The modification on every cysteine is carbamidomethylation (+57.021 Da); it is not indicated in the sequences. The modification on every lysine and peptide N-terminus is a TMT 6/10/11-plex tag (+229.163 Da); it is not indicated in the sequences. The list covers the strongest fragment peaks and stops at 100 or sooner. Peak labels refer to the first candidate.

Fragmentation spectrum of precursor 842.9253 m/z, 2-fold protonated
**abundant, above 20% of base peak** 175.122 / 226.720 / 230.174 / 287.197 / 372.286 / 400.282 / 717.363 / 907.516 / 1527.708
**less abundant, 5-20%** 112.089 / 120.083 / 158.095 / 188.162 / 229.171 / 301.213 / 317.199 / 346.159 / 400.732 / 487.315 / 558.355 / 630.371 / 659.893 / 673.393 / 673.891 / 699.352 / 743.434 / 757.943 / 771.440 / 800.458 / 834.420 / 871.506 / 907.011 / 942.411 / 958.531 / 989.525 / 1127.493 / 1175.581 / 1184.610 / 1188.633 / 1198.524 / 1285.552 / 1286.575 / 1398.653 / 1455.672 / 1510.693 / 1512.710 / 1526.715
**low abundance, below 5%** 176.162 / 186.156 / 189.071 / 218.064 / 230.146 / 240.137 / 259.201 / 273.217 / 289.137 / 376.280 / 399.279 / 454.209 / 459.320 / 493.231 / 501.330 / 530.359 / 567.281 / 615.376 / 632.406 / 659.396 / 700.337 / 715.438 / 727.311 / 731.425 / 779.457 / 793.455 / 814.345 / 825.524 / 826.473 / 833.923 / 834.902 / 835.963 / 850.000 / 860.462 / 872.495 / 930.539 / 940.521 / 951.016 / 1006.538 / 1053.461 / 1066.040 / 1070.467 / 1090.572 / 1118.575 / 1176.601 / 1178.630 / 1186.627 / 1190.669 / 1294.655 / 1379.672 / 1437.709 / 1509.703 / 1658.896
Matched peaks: 175.122 = y1 +R, 567.281 = y5, 727.311 = y6 +C, 814.345 = y7 +S, 942.411 = y9 +GA, 1070.467 = y10 +Q, 1127.493 = y11 +G, 1198.524 = y12 +A, 1285.552 = y13 +S, 1398.653 = y14 +I, 287.197 = b1 +G, 400.282 = b2 +I, 487.315 = b3 +S, 558.355 = b4 +A, 615.376 = b5 +G, 743.434 = b6 +Q, 800.458 = b7 +G, 871.506 = b8 +A, 958.531 = b9 +S, 1118.575 = b10 +C, 1175.581 = b11 +G, 1379.672 = b13 +FG, 158.095 = y1-NH3, 289.137 = y2-NH3, 346.159 = y3-NH3, 493.231 = y4-NH3, 940.521 = b9-H2O, 259.201 = a1, 372.286 = a2, 459.320 = a3, 530.359 = a4, 715.438 = a6, 930.539 = a9, 1090.572 = a10, 833.923 = parent-H2O^2, 834.420 = parent-NH3^2, 112.089 = imm. R-NH3, 120.083 = imm. F, 230.174 = cleaved tag, 872.495 = b8 isotope, 1176.601 = b11 isotope, 1286.575 = y13 isotope
Proposed sequence: GISAGQGASCGFGMR
Est. probability: 99%
Other possibilities: nothing close
Modified residues: only the fixed ones; Formula: C66[13C]4H114N21[15N]O22S2; Monoisotopic mass: 1683.8024 Da; Protein: Large ribosomal subunit protein uL15c (RPL15, P25873)

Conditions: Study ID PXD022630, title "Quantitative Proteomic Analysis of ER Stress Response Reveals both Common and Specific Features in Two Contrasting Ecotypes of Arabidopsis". Sampled organism(s): Arabidopsis thaliana. Experimental condition: material: whole seedlings. Digested with trypsin. These are HCD spectra acquired on Q Exactive.